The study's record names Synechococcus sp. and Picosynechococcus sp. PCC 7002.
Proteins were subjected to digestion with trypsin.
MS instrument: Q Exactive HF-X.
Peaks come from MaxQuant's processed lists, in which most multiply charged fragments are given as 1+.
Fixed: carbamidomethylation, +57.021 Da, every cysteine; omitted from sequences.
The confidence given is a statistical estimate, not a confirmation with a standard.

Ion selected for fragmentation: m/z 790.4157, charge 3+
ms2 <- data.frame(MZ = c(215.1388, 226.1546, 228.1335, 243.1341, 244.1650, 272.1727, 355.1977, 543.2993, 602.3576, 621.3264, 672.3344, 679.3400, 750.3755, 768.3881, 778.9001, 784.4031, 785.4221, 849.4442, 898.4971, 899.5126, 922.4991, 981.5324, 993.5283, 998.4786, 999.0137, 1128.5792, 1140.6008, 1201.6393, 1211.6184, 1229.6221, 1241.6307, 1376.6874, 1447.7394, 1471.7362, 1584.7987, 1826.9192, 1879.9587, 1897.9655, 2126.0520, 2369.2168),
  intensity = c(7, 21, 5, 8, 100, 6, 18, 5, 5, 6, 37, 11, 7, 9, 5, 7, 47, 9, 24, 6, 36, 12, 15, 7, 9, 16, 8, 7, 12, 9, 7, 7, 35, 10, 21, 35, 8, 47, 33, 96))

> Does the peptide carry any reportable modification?
Modifications to report: none.

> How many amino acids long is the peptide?
Length: 21 residues.

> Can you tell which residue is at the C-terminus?
K, that is, lysine.

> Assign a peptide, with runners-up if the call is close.
* ERSAVEILTETFAHIEAVEPK [99%]

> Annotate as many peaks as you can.
ion	m/z
y2	244.1650
y8	922.4991
y9	993.5283
y10	1140.6008
y11	1241.6307
y11++	621.3264
y13	1471.7362
b6	672.3344
b7	785.4221
b8	898.4971
b10	1128.5792
b11	1229.6221
b12	1376.6874
b13	1447.7394
b14	1584.7987
b15++	849.4442
b16	1826.9192
b17	1897.9655
b18++	999.0137
b19	2126.0520
y2-H2O	226.1546
y3-H2O	355.1977
b7-NH3	768.3881
b9-H2O	981.5324
b11-H2O	1211.6184
b17-H2O	1879.9587
a11	1201.6393
precursor-H2O+++	784.4031
precursor	2369.2168
internal-LT	215.1388
internal-EI	243.1341

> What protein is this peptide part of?
Glutamyl-tRNA(Gln) amidotransferase subunit A (gatA, B1XJG8, Picosynechococcus sp.), residues 15 to 35.

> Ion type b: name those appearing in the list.
b6, b7, b8, b10, b11, b12, b13, b14, b15, b16, b17, b18 and b19.